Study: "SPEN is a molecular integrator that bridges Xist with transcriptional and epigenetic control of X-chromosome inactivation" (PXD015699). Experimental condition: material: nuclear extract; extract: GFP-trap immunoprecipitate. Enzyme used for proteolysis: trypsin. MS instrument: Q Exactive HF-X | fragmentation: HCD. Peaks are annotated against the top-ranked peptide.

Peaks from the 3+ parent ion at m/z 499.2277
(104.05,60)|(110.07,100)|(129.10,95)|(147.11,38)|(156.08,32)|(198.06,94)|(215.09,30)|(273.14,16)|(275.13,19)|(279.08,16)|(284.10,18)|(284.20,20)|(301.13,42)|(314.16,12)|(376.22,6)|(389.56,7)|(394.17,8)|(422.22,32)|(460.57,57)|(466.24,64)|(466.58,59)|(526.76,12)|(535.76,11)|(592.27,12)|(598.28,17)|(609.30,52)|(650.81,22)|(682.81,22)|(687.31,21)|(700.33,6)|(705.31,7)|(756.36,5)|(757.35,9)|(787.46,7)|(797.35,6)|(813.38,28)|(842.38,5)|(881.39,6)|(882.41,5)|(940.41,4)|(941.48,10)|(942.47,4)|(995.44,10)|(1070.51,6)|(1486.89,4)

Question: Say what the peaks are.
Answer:
147.11  y1 +K
376.22  y3 +QT
314.16  y5++ +HN
756.36  y6 +E
813.38  y7 +G
941.48  y8 +K
1070.51  y9 +E
535.76  y9++
609.30  y10++ +F
682.81  y11++ +M[Oxidation]
279.08  b2 +MM[Oxidation]
129.10  y1-H2O
526.76  y9-H2O++
650.81  y11-CH4SO++
215.09  b2-CH4SO
104.05  immonium M
110.07  immonium H

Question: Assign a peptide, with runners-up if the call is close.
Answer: MM[Oxidation]FEKGEHNQTK
How sure: highly likely, 95%
Also possible: M[Oxidation]MFEKGEHNQTK (less likely, 5%)

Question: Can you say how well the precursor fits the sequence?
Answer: The deviation from the calculated m/z of 499.2271 is +1.2 ppm.

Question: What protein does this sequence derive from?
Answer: LIM domain and actin-binding protein 1 (Lima1, Q9ERG0), residues 199 to 210.

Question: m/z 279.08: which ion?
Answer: At m/z 279.08: b2, corresponding to the first 2 residues (MM), charge 1+.